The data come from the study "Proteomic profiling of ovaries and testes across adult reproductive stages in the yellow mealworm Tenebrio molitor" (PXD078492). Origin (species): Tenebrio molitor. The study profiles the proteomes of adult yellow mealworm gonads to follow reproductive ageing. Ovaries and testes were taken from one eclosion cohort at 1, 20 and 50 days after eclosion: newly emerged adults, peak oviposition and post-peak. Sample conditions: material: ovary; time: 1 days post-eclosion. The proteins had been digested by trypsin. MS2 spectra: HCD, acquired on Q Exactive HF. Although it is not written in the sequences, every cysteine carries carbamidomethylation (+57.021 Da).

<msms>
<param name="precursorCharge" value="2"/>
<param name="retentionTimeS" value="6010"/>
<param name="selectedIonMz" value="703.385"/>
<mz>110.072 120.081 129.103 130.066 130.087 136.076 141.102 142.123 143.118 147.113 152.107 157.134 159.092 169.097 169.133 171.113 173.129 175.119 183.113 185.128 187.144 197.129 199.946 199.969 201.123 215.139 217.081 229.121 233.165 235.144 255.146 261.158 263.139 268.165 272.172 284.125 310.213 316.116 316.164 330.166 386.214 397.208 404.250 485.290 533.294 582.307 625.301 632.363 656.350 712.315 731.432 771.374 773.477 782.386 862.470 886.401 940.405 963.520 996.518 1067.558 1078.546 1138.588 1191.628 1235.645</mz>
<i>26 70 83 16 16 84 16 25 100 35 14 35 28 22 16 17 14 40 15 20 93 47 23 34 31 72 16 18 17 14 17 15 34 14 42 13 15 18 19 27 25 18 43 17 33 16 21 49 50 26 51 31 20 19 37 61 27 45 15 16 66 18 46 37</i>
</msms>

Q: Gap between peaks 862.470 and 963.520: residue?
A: The interval measures 101.050 and matches threonine (T), residue mass 101.048.

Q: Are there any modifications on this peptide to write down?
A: No, none.

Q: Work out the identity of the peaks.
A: 147.113 (y1+ +K), 404.250 (y4+ +SGL), 533.294 (y5+ +E), 632.363 (y6+ +V), 731.432 (y7+ +V), 862.470 (y8+ +M), 963.520 (y9+ +T), 1078.546 (y10+ +D), 1191.628 (y11+ +L), 215.139 (b2+ +LT), 129.103 (y1-H2O+), 130.087 (y1-NH3+), 197.129 (b2-H2O+), 310.213 (b3-H2O+), 187.144 (a2+), 330.166 (int TLD)

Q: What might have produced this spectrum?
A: {"LTLDTMVVESGLK": "99%"}